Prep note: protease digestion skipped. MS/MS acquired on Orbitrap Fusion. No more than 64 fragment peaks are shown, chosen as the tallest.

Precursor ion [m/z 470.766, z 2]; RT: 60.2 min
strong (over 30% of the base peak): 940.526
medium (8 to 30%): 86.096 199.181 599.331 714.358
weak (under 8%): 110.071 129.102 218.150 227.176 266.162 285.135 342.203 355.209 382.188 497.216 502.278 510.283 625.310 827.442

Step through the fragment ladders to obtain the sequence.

Converting the precursor at m/z 470.766 (2+) to neutral mass gives 939.517 Da.

y ladder, starting at 19.018 for water plus a proton, read from the C-terminus:
y2 218.150: +199.132 = maybe A + K; order not shown
y3 355.209: +137.059 = H
y4 502.278: +147.069 = F
y5 599.331: +97.053 = P
y6 714.358: +115.027 = D
y7 827.442: +113.084 = L/I
MH+ - last y ion: 113.08 = L/I

b ladder (N-terminus first), start = proton (1.007):
b2 227.176: +226.169 = maybe L/I + L/I
b3 342.203: +115.027 = D

These singly charged ions give only part of the sequence: LLDPFH[199.132 Da]. Each L may be isoleucine.

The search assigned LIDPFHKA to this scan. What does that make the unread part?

Gap 199.132 -> KA (199.132)
Peptide mass: 939.518 Da (calculated).

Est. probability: 99%
Ion assignments: 940.526 [p], 86.096 [imm. L/I], 714.358 [y6], 599.331 [y5], 199.181 [a2], 110.071 [imm. H], 227.176 [b2], 355.209 [y3], 266.162 [internal HK], 827.442 [y7], 382.188 [internal PFH], 510.283 [internal PFHK], 342.203 [b3], 285.135 [internal FH], 218.150 [y2], 497.216 [internal DPFH], 502.278 [y4]